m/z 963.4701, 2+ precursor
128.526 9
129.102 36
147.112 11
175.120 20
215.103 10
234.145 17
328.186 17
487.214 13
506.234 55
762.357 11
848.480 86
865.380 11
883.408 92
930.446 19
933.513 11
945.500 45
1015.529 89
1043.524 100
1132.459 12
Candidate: RFSDQAGPAIPTSNSYSK
Match probability: 90%
Formula: C83H128N24O29
Share of listed intensity explained: 67%
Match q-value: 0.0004
Organism: Homo sapiens
Neutral mass: 1924.926 Da
Order not shown by the fragments: R1-D4, Q5-G7, P8-A9, P11-Y16
Peak labels:
128.526 9 ?
129.102 36 y1-H2O
147.112 11 y1
175.120 20 ?
215.103 10 ?
234.145 17 y2
328.186 17 ?
487.214 13 PTSNS internal
506.234 55 b4
762.357 11 b7
848.480 86 ?
865.380 11 ?
883.408 92 y8
930.446 19 b9
933.513 11 ?
945.500 45 ?
1015.529 89 a10
1043.524 100 b10
1132.459 12 ?

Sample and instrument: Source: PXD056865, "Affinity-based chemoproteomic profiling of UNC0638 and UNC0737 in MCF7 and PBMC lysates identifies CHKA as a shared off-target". Taxonomy: Homo sapiens. Affinity-based chemoproteomics was used to find protein targets of the G9a/GLP inhibitor UNC0638 and its inactive control UNC0737. A biotinylated UNC0638 analogue on streptavidin beads enriched binders from MCF7 or PBMC lysates pre-incubated with DMSO, UNC0638 or UNC0737 as competitors. Sample conditions: strain: MCF7; material: whole cell lysate; extract: affinity pull-down on immobilised UNC0965 (biotinylated UNC0638). Protease used: trypsin. Spectrometer: Q Exactive. These are deconvoluted peaks, so an ion of higher charge, the precursor included, can appear at its 1+ m/z.